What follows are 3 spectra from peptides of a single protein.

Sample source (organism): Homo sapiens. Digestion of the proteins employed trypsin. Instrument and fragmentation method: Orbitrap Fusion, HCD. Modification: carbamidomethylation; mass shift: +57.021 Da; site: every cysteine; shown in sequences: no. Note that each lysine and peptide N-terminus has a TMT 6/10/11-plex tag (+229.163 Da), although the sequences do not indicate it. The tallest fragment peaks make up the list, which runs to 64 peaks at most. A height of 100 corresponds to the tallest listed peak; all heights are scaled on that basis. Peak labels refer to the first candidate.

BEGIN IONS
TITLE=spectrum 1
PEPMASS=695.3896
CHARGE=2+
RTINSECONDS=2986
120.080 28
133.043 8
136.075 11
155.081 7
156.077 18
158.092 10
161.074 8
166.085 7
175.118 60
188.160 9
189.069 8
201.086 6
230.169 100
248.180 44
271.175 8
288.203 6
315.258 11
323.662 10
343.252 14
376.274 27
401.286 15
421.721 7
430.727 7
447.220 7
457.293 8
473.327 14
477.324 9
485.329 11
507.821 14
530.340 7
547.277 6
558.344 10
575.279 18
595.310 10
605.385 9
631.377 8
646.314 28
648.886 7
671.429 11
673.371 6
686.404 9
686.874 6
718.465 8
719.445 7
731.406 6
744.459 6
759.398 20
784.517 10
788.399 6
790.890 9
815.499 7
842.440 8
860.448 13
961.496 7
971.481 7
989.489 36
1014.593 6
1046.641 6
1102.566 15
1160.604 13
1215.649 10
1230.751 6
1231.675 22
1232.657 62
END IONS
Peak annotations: 175.118 is y1 | 288.203 is y2 | 401.286 is y3 | 631.377 is y5 | 744.459 is y6 | 815.499 is y7 | 447.220 is b2 | 575.279 is b3 | 646.314 is b4 | 759.398 is b5 | 860.448 is b6 | 989.489 is b7 | 1102.566 is b8 | 1215.649 is b9 | 158.092 is y1-NH3 | 271.175 is y2-NH3 | 842.440 is b6-H2O | 971.481 is b7-H2O | 547.277 is a3 | 731.406 is a5 | 961.496 is a7 | 686.874 is parent-NH3++ | 133.043 is Imm-C(cam) | 230.169 is intact tag
Possible peptides:
1. GCQALTELLR | secure, 99%

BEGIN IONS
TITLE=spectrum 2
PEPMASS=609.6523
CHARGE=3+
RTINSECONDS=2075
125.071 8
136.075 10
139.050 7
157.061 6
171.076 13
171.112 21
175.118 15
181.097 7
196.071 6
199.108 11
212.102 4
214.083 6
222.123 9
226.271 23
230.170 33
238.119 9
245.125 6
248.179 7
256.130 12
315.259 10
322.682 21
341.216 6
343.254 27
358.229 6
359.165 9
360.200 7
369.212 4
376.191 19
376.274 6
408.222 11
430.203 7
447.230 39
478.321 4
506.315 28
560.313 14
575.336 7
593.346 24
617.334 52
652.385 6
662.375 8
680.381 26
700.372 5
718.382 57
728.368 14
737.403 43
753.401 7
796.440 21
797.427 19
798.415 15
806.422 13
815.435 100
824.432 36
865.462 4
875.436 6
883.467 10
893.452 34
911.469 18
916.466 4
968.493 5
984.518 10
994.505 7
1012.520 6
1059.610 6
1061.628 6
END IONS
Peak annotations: 175.118 is y1 | 376.191 is y4 | 447.230 is y5 | 560.313 is y6 | 617.334 is y7 | 718.382 is y8 | 815.435 is y9 | 408.222 is y9++ | 343.254 is b1 | 506.315 is b2 | 593.346 is b3 | 680.381 is b4 | 737.403 is b5 | 824.432 is b6 | 911.469 is b7 | 1012.520 is b8 | 245.125 is y2-NH3 | 359.165 is y4-NH3 | 430.203 is y5-NH3 | 700.372 is y8-H2O | 797.427 is y9-H2O | 798.415 is y9-NH3 | 575.336 is b3-H2O | 662.375 is b4-H2O | 806.422 is b6-H2O | 893.452 is b7-H2O | 994.505 is b8-H2O | 315.259 is a1 | 478.321 is a2 | 652.385 is a4 | 796.440 is a6 | 883.467 is a7 | 984.518 is a8 | 171.112 is int GL | 181.097 is int TP-H2O | 199.108 is int TP | 238.119 is int PTG-H2O | 256.130 is int PTG | 369.212 is int PTGL | 136.075 is Imm-Y | 230.170 is intact tag
Possible peptides:
1. LYSSGSSTPTGLAGGSR | secure, 99%

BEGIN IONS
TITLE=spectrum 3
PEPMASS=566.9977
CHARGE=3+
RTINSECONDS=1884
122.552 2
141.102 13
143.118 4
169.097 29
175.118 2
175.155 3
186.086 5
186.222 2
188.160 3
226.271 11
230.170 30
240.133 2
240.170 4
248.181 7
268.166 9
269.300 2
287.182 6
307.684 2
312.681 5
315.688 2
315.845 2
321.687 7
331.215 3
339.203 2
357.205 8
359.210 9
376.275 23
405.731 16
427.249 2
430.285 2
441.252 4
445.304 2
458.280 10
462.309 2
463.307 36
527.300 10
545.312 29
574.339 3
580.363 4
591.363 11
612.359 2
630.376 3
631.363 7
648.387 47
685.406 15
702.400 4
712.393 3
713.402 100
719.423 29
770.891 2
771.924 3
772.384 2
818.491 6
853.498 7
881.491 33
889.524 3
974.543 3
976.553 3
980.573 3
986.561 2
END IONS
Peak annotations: 376.275 is y1 | 463.307 is y2 | 591.363 is y3 | 648.387 is y4 | 719.423 is y5 | 818.491 is y6 | 889.524 is y7 | 359.210 is b1 | 458.280 is b2 | 545.312 is b3 | 713.402 is b5 | 881.491 is b7 | 574.339 is y3-NH3 | 287.182 is y3-H2O++ | 630.376 is y4-H2O | 631.363 is y4-NH3 | 315.688 is y4-H2O++ | 702.400 is y5-NH3 | 527.300 is b3-H2O | 331.215 is a1 | 430.285 is a2 | 685.406 is a5 | 853.498 is a7 | 141.102 is int PA-CO | 169.097 is int PA | 186.086 is int GQ | 240.133 is int APA | 268.166 is int PAV | 339.203 is int APAV | 230.170 is intact tag
Possible peptides:
1. EVSPAPAVAGQSK | secure, 99%

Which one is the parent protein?
Signal-induced proliferation-associated 1-like protein 3 (SIPA1L3, O60292).